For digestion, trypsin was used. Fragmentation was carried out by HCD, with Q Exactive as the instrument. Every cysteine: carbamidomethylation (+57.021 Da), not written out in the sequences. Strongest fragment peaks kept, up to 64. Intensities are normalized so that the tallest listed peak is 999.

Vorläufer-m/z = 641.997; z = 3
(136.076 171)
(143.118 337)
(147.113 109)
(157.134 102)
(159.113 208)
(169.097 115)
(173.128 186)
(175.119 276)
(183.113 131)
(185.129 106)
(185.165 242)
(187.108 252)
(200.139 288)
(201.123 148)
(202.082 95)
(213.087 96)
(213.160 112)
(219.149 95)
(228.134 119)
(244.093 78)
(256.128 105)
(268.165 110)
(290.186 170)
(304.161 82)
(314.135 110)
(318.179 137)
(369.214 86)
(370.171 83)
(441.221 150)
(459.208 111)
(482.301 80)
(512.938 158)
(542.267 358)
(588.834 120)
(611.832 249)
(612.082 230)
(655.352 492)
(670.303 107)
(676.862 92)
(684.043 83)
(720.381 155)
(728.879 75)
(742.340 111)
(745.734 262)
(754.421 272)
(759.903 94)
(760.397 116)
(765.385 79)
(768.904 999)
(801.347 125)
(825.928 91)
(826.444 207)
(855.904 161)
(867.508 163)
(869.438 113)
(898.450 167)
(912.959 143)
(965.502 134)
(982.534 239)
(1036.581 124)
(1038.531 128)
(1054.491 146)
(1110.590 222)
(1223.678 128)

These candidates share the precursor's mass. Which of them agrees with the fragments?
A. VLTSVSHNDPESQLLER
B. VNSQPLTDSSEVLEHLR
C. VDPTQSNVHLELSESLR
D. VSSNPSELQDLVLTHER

Best fit: D

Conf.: 0.99
Marked peaks: 159.113 a2; 169.097 b2-H2O; 175.119 y1; 185.165 internal LV-CO; 187.108 b2; 202.082 internal SN; 213.160 internal LV; 244.093 internal QD; 256.128 b3-H2O; 304.161 y2; 314.135 internal PSE; 370.171 b4-H2O; 441.221 y3; 542.267 y4; 655.352 y5; 670.303 internal PSELQD; 676.862 y11++; 720.381 y12++; 754.421 y6; 759.903 y13-H2O++; 760.397 y13-NH3++; 768.904 y13++; 825.928 y14++; 867.508 y7; 869.438 y15++; 912.959 y16++; 965.502 y8-NH3; 982.534 y8; 1110.590 y9; 1223.678 y10